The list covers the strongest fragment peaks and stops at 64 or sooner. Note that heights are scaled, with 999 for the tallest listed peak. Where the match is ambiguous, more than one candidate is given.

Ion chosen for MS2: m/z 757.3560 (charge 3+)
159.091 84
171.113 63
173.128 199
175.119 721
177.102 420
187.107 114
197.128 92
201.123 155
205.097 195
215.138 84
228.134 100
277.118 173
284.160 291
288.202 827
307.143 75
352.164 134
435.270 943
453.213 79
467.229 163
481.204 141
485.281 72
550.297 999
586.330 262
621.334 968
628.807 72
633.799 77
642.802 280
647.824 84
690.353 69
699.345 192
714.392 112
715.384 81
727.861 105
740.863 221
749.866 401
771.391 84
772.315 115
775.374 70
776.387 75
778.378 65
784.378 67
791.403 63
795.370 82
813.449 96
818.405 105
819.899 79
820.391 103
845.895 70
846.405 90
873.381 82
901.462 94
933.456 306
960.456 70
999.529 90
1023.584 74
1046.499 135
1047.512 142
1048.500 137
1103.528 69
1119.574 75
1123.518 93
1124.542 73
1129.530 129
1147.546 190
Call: GFFEVTHDITHLTC(triox)ADFLR (high, 90%)
Mods: trioxidation on C14 | Precursor error: -0.5 ppm | Intensity explained: 68% | Measured neutral mass: 2269.046 Da | Residues whose order the peaks leave open: G1-F2, H7-I9
Marked peaks: 175.119 = y1, 288.202 = y2, 435.270 = y3, 550.297 = y4, 621.334 = y5, 873.381 = y7, 1123.518 = y9, 795.370 = y13 2+, 845.895 = y14 2+, 205.097 = b2, 352.164 = b3, 481.204 = b4, 1046.499 = b9, 1147.546 = b10, 642.802 = b11 2+, 699.345 = b12 2+, 749.866 = b13 2+, 1129.530 = b10-H2O, 633.799 = b11-H2O 2+, 740.863 = b13-H2O 2+, 177.102 = a2, 453.213 = a4, 173.128 = internal VT-CO, 197.128 = internal IT-H2O, 201.123 = internal VT, 215.138 = internal IT, 277.118 = internal FE

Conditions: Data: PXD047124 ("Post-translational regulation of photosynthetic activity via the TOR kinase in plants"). Sample from Nicotiana benthamiana. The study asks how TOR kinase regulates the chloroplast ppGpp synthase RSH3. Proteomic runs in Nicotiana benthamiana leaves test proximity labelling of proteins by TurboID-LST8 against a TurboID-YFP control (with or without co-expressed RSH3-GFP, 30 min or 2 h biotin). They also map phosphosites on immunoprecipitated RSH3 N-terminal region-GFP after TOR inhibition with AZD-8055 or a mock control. Agroinfiltrated leaves; biotin-labelled proteins enriched on streptavidin beads, or GFP-fusions immunoprecipitated with anti-GFP nanobody beads; on-bead or S-trap trypsin digestion; C18 nanoLC, Q Exactive Plus positive mode, top-10 DDA. Conditions of this sample: material: leaf; treatment: AZD-8055 (TOR inhibitor); dose: 10 µM. The digestion used trypsin. Fragment ions were generated by HCD.